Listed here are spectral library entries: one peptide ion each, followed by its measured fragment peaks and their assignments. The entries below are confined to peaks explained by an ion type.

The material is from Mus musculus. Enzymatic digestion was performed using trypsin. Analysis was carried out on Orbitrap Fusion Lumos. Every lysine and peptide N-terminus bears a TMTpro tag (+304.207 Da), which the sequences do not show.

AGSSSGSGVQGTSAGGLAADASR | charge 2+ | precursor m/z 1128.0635
158.092	7	y1-NH3
175.118	21	y1
245.124	6	y2-NH3
258.108	4	int. AAD
262.151	5	y2
305.214	17	whole tag
315.177	4	y3-H2O
333.187	100	y3
348.256	14	a1
376.251	39	b1
433.273	15	b2
448.214	11	y4
492.308	8	a3
502.294	3	b3-H2O
519.251	7	y5
520.305	14	b3
573.262	3	y6-NH3
579.340	5	a4
590.289	14	y6
607.336	18	b4
676.357	5	b5-H2O
694.367	8	b5
703.373	5	y7
751.388	8	b6
760.391	8	y8
810.425	6	a7
817.415	20	y9
838.422	12	b7
888.450	14	y10
895.441	23	b8
966.516	15	a9
975.483	19	y11
994.510	26	b9
1076.530	7	y12
1122.569	17	b10
1133.552	33	y13
1179.589	6	b11
1243.598	5	y14-H2O
1244.586	11	y14-NH3
1261.611	20	y14
1280.640	4	b12
1360.681	6	y15
1367.669	5	b13
1417.701	17	y16
1438.719	3	b14
1504.730	8	y17
1561.752	12	y18
1648.780	12	y19
1735.814	10	y20
1822.834	4	y21
1879.862	16	y22
1922.927	4	b20
Confidence: near certain

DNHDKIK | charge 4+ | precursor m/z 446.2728
110.071	100	imm. H
305.214	40	whole tag
367.136	3	int. NHD
451.319	52	y1
506.289	11	a2
534.283	45	b2
564.403	20	y2
643.347	3	a3
654.312	9	b3-NH3
671.342	11	b3
769.343	6	b4-NH3
786.369	31	b4
996.705	16	y3
1111.731	17	y4
1190.682	6	a5
1218.670	7	b5
1248.787	4	y5
Confidence: very likely
Runners-up: NDHDKIK (long shot)

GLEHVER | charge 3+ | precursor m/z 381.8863
110.071	100	imm. H
111.073	8	imm. H 13C
112.087	3	imm. R-NH3
158.092	7	y1-NH3
175.119	45	y1
201.123	5	int. VE-CO
209.139	11	int. HV-CO
229.118	4	int. VE
237.134	10	int. HV
249.098	11	int. EH-H2O
267.108	8	int. EH
287.134	5	y2-NH3
304.161	19	y2
305.214	31	whole tag
334.241	6	a1
348.166	6	int. EHV-H2O
362.235	55	b1
366.177	3	int. EHV
371.214	3	b4²⁺
386.203	2	y3-NH3
403.229	43	y3
447.324	17	a2
475.319	24	b2
523.262	4	y4-NH3
540.288	41	y4
576.366	8	a3
604.360	21	b3
651.320	10	y5-H2O
669.330	10	y5
782.411	4	y6
Confidence: near certain

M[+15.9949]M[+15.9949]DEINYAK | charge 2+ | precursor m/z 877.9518
305.215	44	whole tag
451.320	100	y1
452.250	22	b1
522.357	74	y2
535.286	8	b2-CH4SO
650.313	18	b3-CH4SO
685.422	35	y3
779.357	32	b4-CH4SO
799.466	52	y4
843.358	9	b4
892.443	16	b5-CH4SO
912.547	20	y5
1006.482	25	b6-CH4SO
1041.590	30	y6
1139.599	9	y7-NH3
1169.546	20	b7-CH4SO
1239.651	10	y8-CH4SO
Confidence: near certain

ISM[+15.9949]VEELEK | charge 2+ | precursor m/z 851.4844
305.214	60	whole tag
390.303	45	a1
418.298	100	b1
451.319	71	y1
477.335	10	a2
505.330	29	b2
562.352	8	y2-H2O
580.362	36	y2
588.367	19	b3-CH4SO
652.364	11	b3
687.436	21	b4-CH4SO
693.446	29	y3
751.432	11	b4
816.479	27	b5-CH4SO
822.489	28	y4
880.474	9	b5
945.521	37	b6-CH4SO
951.532	29	y5
1009.519	13	b6
1050.600	17	y6
1058.604	25	b7-CH4SO
1122.603	7	b7
1133.635	11	y7-CH4SO
1187.645	23	b8-CH4SO
1220.668	44	y8-CH4SO
1251.646	6	b8
1284.671	9	y8
Confidence: near certain